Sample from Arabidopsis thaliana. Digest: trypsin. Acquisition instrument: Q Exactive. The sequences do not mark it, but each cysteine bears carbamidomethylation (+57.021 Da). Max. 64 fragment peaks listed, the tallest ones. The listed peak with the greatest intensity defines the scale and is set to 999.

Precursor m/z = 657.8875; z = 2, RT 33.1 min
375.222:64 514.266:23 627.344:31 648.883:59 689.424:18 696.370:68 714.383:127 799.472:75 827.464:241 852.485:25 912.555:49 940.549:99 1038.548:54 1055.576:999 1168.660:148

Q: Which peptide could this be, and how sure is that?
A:
1) RLDELSIIDLK 99%

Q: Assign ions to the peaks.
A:
1055.576	b(9)
827.464	b(7)
1168.660	b(10)
714.383	b(6)
940.549	b(8)
799.472	a(7)
696.370	b(6)-H2O
375.222	y(3)
648.883	precursor-H2O^2
1038.548	b(9)-NH3
912.555	y(8)-H2O
627.344	b(5)
514.266	b(4)

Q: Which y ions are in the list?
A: y3.

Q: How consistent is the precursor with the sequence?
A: m/z calculated: 657.8850. Resulting error: +3.8 ppm.